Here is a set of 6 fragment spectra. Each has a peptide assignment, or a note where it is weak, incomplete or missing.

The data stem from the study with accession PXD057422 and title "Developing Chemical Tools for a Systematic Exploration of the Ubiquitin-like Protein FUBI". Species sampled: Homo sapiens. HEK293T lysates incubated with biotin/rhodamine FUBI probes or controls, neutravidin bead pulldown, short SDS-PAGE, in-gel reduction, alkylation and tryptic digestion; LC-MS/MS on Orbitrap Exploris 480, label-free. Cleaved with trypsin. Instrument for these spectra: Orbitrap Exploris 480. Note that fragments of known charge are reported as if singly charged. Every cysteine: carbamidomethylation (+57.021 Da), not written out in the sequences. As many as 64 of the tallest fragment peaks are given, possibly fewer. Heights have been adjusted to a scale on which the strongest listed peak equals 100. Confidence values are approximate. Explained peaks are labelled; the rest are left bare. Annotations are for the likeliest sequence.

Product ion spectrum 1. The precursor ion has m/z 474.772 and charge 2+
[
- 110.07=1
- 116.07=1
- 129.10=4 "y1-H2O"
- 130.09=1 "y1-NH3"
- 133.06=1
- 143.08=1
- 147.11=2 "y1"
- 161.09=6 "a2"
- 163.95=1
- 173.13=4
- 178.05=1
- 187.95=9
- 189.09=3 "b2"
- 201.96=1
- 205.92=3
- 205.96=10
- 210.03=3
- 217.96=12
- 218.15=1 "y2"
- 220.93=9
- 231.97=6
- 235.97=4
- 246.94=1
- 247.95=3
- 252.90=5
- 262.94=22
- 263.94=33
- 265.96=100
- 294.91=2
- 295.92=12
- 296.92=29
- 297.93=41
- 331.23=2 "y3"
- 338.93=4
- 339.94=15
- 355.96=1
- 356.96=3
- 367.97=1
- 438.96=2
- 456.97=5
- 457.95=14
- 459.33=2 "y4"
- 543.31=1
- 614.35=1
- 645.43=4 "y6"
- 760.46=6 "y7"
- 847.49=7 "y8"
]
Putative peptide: TSDSVKLAK (prob. 90%)
Matched intensity: 10% | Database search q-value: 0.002 | Protein: Pyruvate carboxylase, mitochondrial (PC, P11498) | Protein positions: 292-300 | Termini: one end was not made by the enzyme

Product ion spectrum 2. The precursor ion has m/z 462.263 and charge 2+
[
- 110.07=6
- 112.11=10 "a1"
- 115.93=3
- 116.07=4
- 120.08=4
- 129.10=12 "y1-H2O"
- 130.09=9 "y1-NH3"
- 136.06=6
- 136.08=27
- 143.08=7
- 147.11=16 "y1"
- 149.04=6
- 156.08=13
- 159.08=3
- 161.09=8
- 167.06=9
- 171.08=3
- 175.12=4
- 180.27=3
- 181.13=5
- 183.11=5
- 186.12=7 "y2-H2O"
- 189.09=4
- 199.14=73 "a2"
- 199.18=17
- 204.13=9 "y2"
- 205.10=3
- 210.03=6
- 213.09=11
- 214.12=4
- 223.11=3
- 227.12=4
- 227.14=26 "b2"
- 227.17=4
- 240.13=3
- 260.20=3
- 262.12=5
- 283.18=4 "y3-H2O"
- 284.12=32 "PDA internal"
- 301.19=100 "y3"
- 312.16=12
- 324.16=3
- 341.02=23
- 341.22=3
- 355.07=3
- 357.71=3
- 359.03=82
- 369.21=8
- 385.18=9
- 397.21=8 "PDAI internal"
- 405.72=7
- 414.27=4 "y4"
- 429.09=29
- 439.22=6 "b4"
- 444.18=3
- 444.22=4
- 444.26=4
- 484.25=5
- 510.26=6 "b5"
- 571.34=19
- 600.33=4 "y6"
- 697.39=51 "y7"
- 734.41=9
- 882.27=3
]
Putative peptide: [+26.0157]-LSPDAIPGK (prob. 85%); none of these (prob. 15%)
Matched intensity: 48% | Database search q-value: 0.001 | Protein: Fatty acid synthase (FASN, P49327) | Protein positions: 1583-1591

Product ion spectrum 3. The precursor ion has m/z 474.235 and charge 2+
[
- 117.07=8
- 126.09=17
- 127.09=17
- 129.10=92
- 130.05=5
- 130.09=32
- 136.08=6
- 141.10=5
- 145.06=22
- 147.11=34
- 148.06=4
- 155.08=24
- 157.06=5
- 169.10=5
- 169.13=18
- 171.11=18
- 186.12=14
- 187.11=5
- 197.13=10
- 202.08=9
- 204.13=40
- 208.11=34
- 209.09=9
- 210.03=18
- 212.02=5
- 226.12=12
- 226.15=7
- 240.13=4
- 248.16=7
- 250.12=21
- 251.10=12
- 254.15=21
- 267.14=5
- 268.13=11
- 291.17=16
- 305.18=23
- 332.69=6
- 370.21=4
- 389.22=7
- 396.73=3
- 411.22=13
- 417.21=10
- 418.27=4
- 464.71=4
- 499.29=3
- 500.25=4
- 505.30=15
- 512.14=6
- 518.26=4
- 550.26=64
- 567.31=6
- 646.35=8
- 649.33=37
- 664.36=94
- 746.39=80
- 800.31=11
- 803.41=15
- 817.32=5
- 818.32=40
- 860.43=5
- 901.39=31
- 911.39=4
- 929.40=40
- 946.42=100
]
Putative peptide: no peptide assigned

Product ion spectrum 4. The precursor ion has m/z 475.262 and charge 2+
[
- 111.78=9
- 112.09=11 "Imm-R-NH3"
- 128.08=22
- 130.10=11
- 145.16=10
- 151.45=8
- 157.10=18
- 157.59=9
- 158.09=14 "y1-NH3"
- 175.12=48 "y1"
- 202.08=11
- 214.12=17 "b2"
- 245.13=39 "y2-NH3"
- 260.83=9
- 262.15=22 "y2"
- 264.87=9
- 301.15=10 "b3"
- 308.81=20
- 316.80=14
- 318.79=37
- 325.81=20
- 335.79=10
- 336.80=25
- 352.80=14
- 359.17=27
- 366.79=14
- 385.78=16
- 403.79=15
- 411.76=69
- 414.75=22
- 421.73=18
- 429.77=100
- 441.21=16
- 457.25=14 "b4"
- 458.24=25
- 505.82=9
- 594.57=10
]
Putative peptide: NVSRQTSR picked at isotope +2 (prob. 90%)
Matched intensity: 23% | Protein: Ubiquitin carboxyl-terminal hydrolase 24 (USP24, Q9UPU5) | Protein positions: 1275-1282

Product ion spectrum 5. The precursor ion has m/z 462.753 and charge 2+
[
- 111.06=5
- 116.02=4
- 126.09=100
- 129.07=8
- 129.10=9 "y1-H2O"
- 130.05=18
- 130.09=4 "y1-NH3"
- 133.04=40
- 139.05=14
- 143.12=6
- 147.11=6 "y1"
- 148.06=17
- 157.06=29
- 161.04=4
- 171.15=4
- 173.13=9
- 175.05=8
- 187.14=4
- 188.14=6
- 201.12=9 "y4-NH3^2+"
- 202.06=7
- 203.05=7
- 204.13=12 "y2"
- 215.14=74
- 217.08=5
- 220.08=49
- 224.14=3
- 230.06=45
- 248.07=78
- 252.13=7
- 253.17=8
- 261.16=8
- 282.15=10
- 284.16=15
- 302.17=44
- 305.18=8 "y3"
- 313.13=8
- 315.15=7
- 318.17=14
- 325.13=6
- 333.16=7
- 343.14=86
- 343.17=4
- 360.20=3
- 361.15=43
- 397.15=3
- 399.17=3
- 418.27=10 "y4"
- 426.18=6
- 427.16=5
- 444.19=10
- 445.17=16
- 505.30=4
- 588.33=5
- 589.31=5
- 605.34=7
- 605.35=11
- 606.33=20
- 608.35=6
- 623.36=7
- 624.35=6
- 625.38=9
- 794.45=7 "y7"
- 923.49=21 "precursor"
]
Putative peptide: EM[+15.9949]KTITGK picked at isotope +1 (prob. 35%); none of these (prob. 65%)

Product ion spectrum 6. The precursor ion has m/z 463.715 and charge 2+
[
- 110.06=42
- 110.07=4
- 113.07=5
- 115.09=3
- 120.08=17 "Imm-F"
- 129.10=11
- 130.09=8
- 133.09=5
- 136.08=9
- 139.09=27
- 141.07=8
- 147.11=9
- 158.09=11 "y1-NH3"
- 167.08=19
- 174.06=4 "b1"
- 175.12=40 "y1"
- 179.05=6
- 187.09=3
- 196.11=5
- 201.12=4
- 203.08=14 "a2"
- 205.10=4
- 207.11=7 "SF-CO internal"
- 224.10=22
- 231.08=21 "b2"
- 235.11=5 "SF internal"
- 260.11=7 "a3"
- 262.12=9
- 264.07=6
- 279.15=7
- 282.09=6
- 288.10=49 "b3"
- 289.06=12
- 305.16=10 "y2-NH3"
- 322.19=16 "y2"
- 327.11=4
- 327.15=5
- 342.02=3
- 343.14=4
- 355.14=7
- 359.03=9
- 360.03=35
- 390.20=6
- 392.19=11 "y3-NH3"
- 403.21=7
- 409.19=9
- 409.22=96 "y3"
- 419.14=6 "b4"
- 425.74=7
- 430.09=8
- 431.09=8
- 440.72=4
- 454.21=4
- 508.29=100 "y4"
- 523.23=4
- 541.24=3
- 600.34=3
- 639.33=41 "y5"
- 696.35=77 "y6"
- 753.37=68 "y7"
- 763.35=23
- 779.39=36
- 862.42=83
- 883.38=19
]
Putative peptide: [+42.0106]-MGGMVSFR (prob. 90%)
Matched intensity: 53% | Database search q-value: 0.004 | Protein: Acetyl-CoA carboxylase 1 (ACACA, Q13085) | Protein positions: 1233-1240